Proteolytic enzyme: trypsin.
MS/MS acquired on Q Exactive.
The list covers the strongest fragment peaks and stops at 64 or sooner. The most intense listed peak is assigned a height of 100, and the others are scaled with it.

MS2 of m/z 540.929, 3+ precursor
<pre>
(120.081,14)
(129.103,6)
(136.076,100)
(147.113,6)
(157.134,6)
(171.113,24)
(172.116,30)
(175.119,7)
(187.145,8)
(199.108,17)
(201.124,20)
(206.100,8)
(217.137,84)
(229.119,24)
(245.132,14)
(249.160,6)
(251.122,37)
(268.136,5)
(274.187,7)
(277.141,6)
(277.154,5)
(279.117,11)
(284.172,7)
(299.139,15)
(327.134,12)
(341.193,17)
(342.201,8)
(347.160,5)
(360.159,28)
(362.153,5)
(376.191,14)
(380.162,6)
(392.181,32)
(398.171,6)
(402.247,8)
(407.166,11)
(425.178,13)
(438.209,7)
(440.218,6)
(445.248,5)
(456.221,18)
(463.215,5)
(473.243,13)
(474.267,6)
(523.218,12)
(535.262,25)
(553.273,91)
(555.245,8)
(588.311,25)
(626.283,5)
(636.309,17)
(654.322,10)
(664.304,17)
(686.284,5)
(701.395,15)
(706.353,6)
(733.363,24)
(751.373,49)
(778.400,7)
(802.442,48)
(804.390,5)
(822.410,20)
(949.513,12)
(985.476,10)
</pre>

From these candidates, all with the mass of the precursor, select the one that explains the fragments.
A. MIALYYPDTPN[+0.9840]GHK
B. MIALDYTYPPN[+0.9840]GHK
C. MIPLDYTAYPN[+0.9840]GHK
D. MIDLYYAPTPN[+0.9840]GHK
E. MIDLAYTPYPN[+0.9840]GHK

D; MIDLYYAPTPN[+0.9840]GHK. Matches among the b and y ions: 8 for A, 7 for B, 8 for C, 15 for D and 9 for E.

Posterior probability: 0.99
Peak annotations: Y immonium = 136.076, y5 = 553.273, a2 = 217.137, y7 = 751.373, int DLY = 392.181, b3 = 360.159, y7-H2O = 733.363, int ID = 229.119, int PT-CO = 171.113, int ID-CO = 201.124, y8 = 822.410, y4 = 456.221, int PT = 199.108, b5 = 636.309, y3 = 341.193, int YY-CO = 299.139, y7 2+ = 376.191, b2 = 245.132, b4 = 473.243, int YY = 327.134, int PN[+0.9840]GH = 407.166, y6 = 654.322, y9 = 985.476, int IDL = 342.201, int DLYY = 555.245, y4-H2O = 438.209, y2 = 284.172, y1-H2O = 129.103, y1 = 147.113, int YYA = 398.171, int LY-CO = 249.160, y5 2+ = 277.141, int LYY = 440.218, a4 = 445.248, int LY = 277.154